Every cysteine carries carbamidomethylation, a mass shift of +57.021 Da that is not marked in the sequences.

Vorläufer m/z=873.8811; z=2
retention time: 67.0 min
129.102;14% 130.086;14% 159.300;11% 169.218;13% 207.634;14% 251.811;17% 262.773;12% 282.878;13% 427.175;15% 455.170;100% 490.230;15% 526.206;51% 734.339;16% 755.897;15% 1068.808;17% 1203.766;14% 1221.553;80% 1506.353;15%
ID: [+42.0106]-SGMHAPWSSGTECVAK (uncertain)
Ions assigned: 1221.553: y11+, 455.170: b4+, 526.206: b5+, 129.102: y1-H2O+, 130.086: y1-NH3+, 427.175: a4+

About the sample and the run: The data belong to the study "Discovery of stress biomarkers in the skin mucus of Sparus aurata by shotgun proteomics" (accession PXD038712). Biological source: Sparus aurata. Recorded for this sample: material: skin mucus; treatment: hypoxia. The proteins had been digested by trypsin. Spectra were acquired on Q Exactive.